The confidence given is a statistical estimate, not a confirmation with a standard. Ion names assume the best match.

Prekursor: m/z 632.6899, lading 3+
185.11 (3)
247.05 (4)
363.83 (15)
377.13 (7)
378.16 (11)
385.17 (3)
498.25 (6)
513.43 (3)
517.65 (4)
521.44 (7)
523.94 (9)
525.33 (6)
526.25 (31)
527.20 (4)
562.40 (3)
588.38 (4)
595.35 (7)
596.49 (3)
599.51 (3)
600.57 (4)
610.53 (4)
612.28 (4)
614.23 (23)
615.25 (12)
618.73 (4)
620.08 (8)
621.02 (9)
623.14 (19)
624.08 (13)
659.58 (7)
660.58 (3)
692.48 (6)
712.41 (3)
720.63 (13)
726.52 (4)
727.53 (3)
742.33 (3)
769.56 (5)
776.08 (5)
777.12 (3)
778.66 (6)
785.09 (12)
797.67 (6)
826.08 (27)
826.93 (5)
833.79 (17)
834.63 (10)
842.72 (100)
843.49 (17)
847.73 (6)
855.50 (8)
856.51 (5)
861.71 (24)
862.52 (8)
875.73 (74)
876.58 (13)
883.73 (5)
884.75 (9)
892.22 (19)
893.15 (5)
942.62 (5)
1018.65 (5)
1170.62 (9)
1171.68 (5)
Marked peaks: y5 at 513.43, y9 at 942.62, y13^2+ at 720.63, y14^2+ at 785.09, y14^3+ at 523.94, y15^2+ at 842.72, y16^2+ at 892.22, b11^2+ at 614.23, b12^2+ at 692.48, b14^2+ at 797.67, b15^2+ at 826.08, b16^2+ at 875.73, b14-H2O^3+ at 526.25, a2 at 185.11, b6^2+ or y7^2+ at 363.83, b7 or y8 at 855.50, y11 or b10 at 1170.62
Proposed sequence: LVDELREVSEGRPIGVK - firm, 99%
Chemical formula: C82H142N24O27 | Matched intensity: 53% | Bonds covered: 10 of 16 | Organism: Clostridioides difficile | Neutral mass: 1895.048 Da | Order taken from the database: L5-V8, S9-G11, P13-I14

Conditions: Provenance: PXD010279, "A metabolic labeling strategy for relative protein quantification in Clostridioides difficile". Species: Clostridioides difficile 630. Experimental condition: strain: 630Δerm; material: cells; extract: cytosolic protein fraction; medium: brain heart infusion (BHI) complex medium; time: late exponential phase; internal standard: 15N-labelled cells grown on 15N-CDCM. Digest: trypsin. The instrument in this experiment was LTQ Orbitrap Velos; ions were fragmented by CID. The fragment scans are low resolution (about ±0.5 m/z).